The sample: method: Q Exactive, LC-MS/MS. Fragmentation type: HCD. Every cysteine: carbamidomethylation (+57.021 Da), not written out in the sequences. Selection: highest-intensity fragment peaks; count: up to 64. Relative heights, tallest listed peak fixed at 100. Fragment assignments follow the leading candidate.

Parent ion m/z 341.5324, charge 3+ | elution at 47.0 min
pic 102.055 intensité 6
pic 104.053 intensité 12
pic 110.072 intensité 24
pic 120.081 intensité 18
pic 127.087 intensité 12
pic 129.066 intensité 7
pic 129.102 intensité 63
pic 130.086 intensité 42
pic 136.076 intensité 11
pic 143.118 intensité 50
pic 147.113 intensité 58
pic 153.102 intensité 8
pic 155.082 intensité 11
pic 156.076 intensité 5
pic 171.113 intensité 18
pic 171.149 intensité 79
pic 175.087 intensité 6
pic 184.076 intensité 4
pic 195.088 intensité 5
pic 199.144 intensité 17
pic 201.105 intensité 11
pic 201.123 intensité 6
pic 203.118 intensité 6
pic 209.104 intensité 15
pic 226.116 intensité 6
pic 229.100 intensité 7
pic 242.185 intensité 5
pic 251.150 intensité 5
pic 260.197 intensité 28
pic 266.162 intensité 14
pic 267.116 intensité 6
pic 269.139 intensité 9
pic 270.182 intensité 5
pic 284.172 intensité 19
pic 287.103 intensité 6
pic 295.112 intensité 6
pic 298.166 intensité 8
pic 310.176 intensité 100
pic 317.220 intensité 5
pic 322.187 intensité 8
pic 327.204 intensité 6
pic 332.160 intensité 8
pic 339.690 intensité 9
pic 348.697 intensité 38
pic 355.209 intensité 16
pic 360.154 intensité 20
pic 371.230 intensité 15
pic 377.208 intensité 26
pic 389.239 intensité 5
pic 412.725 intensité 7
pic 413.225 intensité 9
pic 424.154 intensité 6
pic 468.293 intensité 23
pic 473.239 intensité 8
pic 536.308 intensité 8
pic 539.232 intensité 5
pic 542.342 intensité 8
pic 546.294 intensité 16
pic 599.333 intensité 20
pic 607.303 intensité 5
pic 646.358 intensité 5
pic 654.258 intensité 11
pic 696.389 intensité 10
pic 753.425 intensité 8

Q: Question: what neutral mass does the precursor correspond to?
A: 1021.575 Da. Working: subtract the proton mass 1.00728 from the m/z, then multiply by 3.

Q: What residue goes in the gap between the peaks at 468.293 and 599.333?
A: Observed 131.040, residue mass 131.040, matched to methionine (M).

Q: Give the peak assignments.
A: {"a2": 171.149, "y1-18": 129.102, "y1": 147.113, "y1-17": 130.086, "y6^2": 348.697, "y7^2": 377.208, "imm. H": 110.072, "y4": 468.293, "y5": 599.333, "y2": 284.172, "b2": 199.144, "y3": 355.209, "y2-18": 266.162, "imm. M": 104.053, "y6": 696.389, "internal PMLA": 413.225, "internal LAH": 322.187, "y8^2": 412.725, "b4": 327.204, "a3": 242.185, "b3": 270.182}

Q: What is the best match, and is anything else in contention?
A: VVAGPMLAHK (99%)

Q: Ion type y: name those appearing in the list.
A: y1, y2, y3, y4, y5, y6, y7 and y8.